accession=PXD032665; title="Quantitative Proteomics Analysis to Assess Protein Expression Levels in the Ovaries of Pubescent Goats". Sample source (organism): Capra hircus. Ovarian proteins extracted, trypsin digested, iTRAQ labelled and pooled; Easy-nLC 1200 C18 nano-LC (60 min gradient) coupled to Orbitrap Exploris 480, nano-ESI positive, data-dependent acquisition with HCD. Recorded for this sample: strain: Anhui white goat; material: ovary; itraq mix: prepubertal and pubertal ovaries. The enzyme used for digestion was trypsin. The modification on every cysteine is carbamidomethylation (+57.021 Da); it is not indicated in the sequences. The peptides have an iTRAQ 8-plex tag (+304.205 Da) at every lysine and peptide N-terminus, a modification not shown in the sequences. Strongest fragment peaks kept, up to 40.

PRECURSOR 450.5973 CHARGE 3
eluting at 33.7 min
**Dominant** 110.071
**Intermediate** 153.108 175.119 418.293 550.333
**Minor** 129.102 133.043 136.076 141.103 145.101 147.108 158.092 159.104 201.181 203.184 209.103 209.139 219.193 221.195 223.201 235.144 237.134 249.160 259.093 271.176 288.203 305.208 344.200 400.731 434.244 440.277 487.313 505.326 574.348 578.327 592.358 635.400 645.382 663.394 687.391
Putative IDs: {"LSSAHVYLR": "99%"}
Monoisotopic mass: 1348.7770 Da
Mass error: -5.1 ppm
Matched intensity: 70%
Backbone bonds with an ion: 7 of 8
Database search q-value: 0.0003
Observed mass: 1348.770 Da
Residues the ladder does not order: V6-Y7
Marked peaks:
110.071: imm(H)
136.076: imm(Y)
158.092: y1-NH3
175.119: y1
209.103: int(AH)
209.139: int(HV-CO)
237.134: int(HV)
271.176: y2-NH3
288.203: y2
344.200: y5(2+)
400.731: b5(2+)
418.293: b1
434.244: y3-NH3
487.313: b2-H2O
505.326: b2
550.333: y4
574.348: b3-H2O
592.358: b3
635.400: a4
645.382: b4-H2O
663.394: b4
687.391: y5